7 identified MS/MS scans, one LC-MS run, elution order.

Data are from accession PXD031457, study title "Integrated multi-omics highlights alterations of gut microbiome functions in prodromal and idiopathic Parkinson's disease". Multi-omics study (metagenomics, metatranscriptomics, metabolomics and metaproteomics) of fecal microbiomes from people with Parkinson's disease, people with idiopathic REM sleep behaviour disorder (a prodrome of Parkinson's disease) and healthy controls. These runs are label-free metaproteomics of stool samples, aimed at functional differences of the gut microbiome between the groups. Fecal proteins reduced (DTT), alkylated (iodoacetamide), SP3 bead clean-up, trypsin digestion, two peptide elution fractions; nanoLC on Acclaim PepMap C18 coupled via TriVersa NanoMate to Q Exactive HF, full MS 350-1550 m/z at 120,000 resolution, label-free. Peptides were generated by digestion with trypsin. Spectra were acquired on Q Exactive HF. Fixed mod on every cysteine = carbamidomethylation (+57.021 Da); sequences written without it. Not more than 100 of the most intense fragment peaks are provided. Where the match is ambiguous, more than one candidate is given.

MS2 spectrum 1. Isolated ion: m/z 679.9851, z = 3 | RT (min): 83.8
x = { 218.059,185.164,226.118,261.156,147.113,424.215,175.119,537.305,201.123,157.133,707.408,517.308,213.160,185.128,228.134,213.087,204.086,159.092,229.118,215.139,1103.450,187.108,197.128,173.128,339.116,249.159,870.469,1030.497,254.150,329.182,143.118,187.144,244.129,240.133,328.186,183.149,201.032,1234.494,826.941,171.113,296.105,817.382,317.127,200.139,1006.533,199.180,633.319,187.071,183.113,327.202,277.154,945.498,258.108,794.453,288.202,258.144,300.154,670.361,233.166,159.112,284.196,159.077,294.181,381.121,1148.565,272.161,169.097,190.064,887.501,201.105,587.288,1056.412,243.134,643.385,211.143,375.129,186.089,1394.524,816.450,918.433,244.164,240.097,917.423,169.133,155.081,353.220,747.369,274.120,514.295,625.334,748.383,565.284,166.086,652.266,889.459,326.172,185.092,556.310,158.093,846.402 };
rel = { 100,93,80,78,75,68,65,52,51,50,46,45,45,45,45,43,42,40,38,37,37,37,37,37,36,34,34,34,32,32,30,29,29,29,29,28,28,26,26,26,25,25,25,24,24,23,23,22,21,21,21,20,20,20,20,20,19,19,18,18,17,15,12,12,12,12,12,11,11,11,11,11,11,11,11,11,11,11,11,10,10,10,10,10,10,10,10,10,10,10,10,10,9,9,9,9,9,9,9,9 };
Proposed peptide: IASVANCYECYGIIYNK (0.99)
Calculated mass: 2036.9336 Da
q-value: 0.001
Matched peaks: 147.113 [y1], 157.133 [a2], 185.128 [b2], 240.133 [internal-ASV-H2O], 244.129 [y2-NH3], 244.164 [a3], 254.150 [b3-H2O], 258.144 [internal-ASV], 261.156 [y2], 272.161 [b3], 284.196 [internal-GII], 329.182 [internal-ASVA], 353.220 [b4-H2O], 381.121 [internal-CYG], 424.215 [y3], 537.305 [y4], 556.310 [b6], 707.408 [y6], 870.469 [y7], 1030.497 [y8]

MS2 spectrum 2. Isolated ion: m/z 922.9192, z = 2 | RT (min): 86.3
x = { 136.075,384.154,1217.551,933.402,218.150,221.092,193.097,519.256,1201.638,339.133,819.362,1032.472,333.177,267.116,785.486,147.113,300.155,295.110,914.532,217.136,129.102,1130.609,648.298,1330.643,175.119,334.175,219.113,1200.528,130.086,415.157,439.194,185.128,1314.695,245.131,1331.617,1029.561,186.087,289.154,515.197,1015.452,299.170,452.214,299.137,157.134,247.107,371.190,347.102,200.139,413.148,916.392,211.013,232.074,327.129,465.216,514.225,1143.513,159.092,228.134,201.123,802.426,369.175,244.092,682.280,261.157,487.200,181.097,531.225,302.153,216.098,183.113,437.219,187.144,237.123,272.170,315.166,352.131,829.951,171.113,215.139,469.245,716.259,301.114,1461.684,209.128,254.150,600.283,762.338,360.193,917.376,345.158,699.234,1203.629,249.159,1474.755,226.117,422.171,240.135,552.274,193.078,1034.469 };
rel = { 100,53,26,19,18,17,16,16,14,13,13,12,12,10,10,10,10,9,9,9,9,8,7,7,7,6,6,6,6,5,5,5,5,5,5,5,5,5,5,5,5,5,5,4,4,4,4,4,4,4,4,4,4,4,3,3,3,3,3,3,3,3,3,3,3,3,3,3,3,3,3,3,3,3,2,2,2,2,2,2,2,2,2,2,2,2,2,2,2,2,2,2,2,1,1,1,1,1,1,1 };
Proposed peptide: GYYMLGQVNGNEWDAK (0.99)
Calculated mass: 1843.8199 Da
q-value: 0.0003
Matched peaks: 129.102 [y1-H2O], 130.086 [y1-NH3], 136.075 [imm. Y], 147.113 [y1], 159.092 [imm. W], 171.113 [internal-LG], 186.087 [internal-GQ], 193.097 [a2], 200.139 [y2-H2O], 201.123 [y2-NH3], 216.098 [internal-NE-CO], 217.136 [internal-ML-CO], 218.150 [y2], 221.092 [b2], 228.134 [internal-QV], 244.092 [internal-NE], 245.131 [internal-ML], 267.116 [internal-YM-CO], 295.110 [internal-YM], 299.170 [internal-LGQ], 301.114 [internal-GNE], 302.153 [internal-MLG], 315.166 [y3-H2O], 333.177 [y3], 384.154 [b3], 415.157 [internal-NGNE], 465.216 [internal-YMLG], 487.200 [a4], 515.197 [b4], 519.256 [y4], 648.298 [y5], 762.338 [y6], 819.362 [y7], 933.402 [y8], 1015.452 [y9-NH3], 1032.472 [y9], 1143.513 [y10-NH3], 1200.528 [y11-NH3], 1217.551 [y11], 1330.643 [y12], 1461.684 [y13]

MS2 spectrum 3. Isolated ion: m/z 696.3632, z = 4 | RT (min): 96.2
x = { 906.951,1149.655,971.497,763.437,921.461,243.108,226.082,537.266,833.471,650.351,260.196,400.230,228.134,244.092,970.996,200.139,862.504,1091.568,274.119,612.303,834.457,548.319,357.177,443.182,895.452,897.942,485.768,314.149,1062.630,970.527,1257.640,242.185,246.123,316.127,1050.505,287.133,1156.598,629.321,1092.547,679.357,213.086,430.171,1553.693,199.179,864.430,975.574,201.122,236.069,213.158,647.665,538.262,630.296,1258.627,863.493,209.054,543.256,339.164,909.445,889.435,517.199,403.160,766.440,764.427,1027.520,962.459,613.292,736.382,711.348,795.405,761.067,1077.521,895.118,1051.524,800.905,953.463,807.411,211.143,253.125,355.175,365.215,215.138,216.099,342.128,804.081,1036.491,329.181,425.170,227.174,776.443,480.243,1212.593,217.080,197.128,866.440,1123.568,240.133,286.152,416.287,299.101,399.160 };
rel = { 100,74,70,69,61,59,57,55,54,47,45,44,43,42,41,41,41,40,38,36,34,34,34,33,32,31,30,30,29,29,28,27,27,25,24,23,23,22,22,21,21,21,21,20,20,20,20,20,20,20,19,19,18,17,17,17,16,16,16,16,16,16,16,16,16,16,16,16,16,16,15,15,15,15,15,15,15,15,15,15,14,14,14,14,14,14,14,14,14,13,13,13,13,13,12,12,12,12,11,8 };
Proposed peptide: VSWENIIKPDETLTGEHGSTATGVIK (0.99)
Calculated mass: 2781.4185 Da
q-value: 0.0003
Matched peaks: 242.185 [y2-H2O], 260.196 [y2], 329.181 [internal-ATGV], 339.164 [internal-ENI-H2O], 342.128 [internal-PDE], 355.175 [b3-H2O], 357.177 [internal-ENI], 403.160 [internal-SWE], 416.287 [y4], 430.171 [internal-WEN], 485.768 [b8 2+], 517.199 [internal-SWEN], 543.256 [internal-WENI], 629.321 [y13 2+], 647.665 [y19 3+], 711.348 [b6-H2O], 736.382 [y15 2+], 761.067 [y22 3+], 776.443 [y8], 800.905 [y16 2+], 804.081 [y23 3+], 833.471 [y9], 895.118 [y25 3+], 895.452 [y25 3+ 13C], 897.942 [b16-H2O 2+], 906.951 [b16 2+], 970.527 [b8], 970.996 [y19 2+], 971.497 [y19 2+ 13C], 1027.520 [y20 2+], 1156.598 [y12], 1212.593 [b23 2+], 1257.640 [y13]

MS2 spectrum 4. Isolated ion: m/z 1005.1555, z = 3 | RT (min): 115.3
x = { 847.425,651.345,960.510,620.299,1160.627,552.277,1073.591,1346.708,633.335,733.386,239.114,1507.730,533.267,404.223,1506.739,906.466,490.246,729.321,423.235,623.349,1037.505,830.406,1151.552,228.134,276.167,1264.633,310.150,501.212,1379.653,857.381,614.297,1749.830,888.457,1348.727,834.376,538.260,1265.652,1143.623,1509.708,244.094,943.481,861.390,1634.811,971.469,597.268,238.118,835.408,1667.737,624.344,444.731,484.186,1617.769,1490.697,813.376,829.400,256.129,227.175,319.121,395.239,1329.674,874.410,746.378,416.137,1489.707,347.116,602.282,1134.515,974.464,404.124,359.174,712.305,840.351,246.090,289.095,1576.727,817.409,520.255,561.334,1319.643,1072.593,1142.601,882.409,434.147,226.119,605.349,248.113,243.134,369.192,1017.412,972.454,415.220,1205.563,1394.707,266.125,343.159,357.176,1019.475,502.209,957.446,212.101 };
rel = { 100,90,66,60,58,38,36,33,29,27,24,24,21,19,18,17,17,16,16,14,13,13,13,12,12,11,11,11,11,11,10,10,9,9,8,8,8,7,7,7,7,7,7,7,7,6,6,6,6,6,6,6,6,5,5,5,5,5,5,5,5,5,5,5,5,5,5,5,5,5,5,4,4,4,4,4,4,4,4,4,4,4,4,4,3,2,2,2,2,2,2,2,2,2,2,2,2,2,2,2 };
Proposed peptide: HTAIEVPSAMNLDQCWSLINLSEQTR (0.99)
Calculated mass: 3012.4433 Da
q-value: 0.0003
Matched peaks: 227.175 [internal-LI], 228.134 [internal-NL], 238.118 [internal-PSA-H2O], 239.114 [b2], 243.134 [internal-IE], 244.094 [internal-DQ], 246.090 [internal-MN], 256.129 [internal-PSA], 276.167 [y2], 289.095 [internal-QC], 310.150 [b3], 319.121 [internal-CW-CO], 343.159 [internal-NLD], 347.116 [internal-CW], 357.176 [internal-LDQ], 359.174 [internal-MNL], 395.239 [a4], 404.124 [internal-DQC], 404.223 [y3], 415.220 [internal-TAIE], 416.137 [internal-CWS-H2O], 423.235 [b4], 434.147 [internal-CWS], 444.731 [b9-H2O 2+], 501.212 [internal-PSAMN], 533.267 [y4], 552.277 [b5], 602.282 [y5-H2O], 614.297 [internal-PSAMNL], 620.299 [y5], 623.349 [a6], 633.335 [b6-H2O], 651.345 [b6], 733.386 [y6], 830.406 [y7-NH3], 834.376 [b15 2+], 847.425 [y7], 888.457 [b9-H2O], 906.466 [b9], 943.481 [y8-NH3], 960.510 [y8], 1037.505 [b10], 1073.591 [y9], 1134.515 [b11-NH3], 1151.552 [b11], 1160.627 [y10], 1264.633 [b12], 1329.674 [y11-NH3], 1346.708 [y11], 1379.653 [b13], 1489.707 [b14-H2O], 1490.697 [b14-NH3], 1506.739 [y12], 1507.730 [b14], 1617.769 [y13-NH3], 1634.811 [y13], 1667.737 [b15], 1749.830 [y14]

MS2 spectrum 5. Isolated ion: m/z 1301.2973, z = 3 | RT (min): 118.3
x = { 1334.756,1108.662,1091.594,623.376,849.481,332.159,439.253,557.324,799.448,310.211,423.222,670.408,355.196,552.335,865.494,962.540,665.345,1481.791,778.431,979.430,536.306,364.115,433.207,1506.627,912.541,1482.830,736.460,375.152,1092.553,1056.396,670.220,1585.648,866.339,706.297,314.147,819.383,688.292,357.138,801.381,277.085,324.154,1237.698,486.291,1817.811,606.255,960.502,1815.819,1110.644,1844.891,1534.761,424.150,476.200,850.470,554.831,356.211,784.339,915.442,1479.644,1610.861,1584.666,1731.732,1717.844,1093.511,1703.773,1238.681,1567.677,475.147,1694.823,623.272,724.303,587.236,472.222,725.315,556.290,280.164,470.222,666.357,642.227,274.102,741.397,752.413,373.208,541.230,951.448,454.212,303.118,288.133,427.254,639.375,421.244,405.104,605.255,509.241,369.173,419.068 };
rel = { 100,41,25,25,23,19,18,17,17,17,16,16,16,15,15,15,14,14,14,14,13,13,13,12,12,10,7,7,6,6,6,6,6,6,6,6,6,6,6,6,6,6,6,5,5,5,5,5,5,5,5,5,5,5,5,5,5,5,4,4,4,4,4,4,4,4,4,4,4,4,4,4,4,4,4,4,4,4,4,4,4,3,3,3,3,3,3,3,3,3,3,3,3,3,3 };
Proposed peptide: FTTTGDTICDEQHPVILESM(+15.99)EFPEPVIELAIEPK (0.90)
Calculated mass: 3900.8689 Da
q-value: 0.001
Matched peaks: 274.102 [internal-TGD], 277.085 [internal-M(+15.99)E], 310.211 [internal-PVI], 324.154 [internal-PEP], 332.159 [b3-H2O], 355.196 [y3-H2O], 364.115 [internal-ESM(+15.99)], 373.208 [y3], 375.152 [internal-TTGD], 405.104 [internal-CDE], 423.222 [internal-PEPV], 424.150 [internal-M(+15.99)EF], 427.254 [internal-IELA], 433.207 [b4-H2O], 439.253 [internal-EPVI], 486.291 [y4], 536.306 [internal-PEPVI], 552.335 [internal-PVILE], 554.831 [y10 2+], 557.324 [y5], 605.255 [b6-H2O], 623.272 [b6], 623.376 [internal-PVIELA], 665.345 [internal-PEPVIE], 670.408 [y6], 706.297 [b7-H2O], 724.303 [b7], 799.448 [y7], 819.383 [b8-H2O], 912.541 [y8], 979.430 [b9-H2O], 1108.662 [y10], 1237.698 [y11], 1334.756 [y12], 1506.627 [b13], 1585.648 [b14-H2O], 1610.861 [y14], 1717.844 [y30-NH3 2+], 1815.819 [b16]

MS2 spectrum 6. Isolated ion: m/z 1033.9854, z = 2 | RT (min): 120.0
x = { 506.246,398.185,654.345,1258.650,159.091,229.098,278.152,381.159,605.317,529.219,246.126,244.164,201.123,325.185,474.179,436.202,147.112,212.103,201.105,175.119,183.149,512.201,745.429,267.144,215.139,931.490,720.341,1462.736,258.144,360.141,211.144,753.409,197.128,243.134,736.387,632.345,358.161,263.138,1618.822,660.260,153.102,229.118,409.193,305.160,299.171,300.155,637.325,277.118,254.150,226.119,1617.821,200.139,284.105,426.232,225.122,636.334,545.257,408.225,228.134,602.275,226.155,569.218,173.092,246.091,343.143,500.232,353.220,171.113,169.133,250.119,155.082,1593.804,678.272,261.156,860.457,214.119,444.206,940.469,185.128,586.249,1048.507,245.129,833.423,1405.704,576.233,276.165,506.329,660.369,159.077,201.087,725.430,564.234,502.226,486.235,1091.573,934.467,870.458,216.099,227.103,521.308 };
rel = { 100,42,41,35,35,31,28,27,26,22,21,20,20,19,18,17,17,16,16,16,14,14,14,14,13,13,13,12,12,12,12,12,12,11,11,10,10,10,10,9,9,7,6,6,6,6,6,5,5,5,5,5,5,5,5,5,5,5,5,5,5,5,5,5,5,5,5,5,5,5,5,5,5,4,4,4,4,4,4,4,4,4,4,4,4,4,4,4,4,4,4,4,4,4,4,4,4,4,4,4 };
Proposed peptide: MGGPMMGFPLNTLDVPMMK (0.99)
Calculated mass: 2065.9531 Da
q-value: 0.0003
Matched peaks: 147.112 [y1], 212.103 [internal-GGP], 246.091 [b3], 278.152 [y2], 325.185 [internal-PLN], 343.143 [b4], 360.141 [internal-PMM], 409.193 [y3], 426.232 [internal-PLNT], 444.206 [internal-NTLD], 474.179 [b5], 506.246 [y4], 605.317 [y5], 654.345 [internal-PLNTLD], 720.341 [y6], 833.423 [y7], 934.467 [y8], 1048.507 [y9], 1258.650 [y11], 1405.704 [y12], 1462.736 [y13]

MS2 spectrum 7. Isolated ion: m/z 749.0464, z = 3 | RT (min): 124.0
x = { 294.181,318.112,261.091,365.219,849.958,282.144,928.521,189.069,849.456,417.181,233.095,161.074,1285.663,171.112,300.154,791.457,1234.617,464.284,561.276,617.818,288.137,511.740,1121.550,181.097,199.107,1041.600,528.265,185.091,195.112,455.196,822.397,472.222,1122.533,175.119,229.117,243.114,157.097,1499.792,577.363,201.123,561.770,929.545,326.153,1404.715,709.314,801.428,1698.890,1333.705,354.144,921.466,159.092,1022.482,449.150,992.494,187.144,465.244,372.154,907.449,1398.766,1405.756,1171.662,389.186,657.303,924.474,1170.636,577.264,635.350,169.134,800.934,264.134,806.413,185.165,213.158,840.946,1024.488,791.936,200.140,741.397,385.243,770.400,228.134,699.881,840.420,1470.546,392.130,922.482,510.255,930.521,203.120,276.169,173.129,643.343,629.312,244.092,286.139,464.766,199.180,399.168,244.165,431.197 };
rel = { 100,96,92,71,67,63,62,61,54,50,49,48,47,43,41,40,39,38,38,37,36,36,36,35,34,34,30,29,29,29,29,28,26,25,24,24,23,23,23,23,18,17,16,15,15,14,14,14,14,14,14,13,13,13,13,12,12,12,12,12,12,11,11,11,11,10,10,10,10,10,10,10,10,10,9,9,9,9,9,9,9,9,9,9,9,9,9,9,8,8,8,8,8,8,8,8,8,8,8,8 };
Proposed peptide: VGMEMPTTLDELHDVLVAFK (0.99)
Calculated mass: 2244.1170 Da
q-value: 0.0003
Matched peaks: 157.097 [b2], 276.169 [y2-H2O], 282.144 [internal-PTT-H2O], 288.137 [b3], 294.181 [y2], 300.154 [internal-PTT], 318.112 [internal-GME], 365.219 [y3], 389.186 [a4], 392.130 [internal-MEM], 399.168 [b4-H2O], 417.181 [b4], 431.197 [internal-MPTT], 449.150 [internal-GMEM], 464.284 [y4], 464.766 [y8 2+], 465.244 [internal-LHDV], 528.265 [internal-PTTLD], 577.363 [y5], 643.343 [y11 2+], 657.303 [internal-PTTLDE], 699.881 [y12 2+], 741.397 [y13-H2O 2+], 791.457 [y7], 791.936 [y14-H2O 2+], 800.934 [y14 2+], 840.946 [y15-NH3 2+], 849.456 [y15 2+], 849.958 [y15 2+ 13C], 928.521 [y8], 1041.600 [y9], 1170.636 [y10], 1285.663 [y11], 1398.766 [y12], 1499.792 [y13]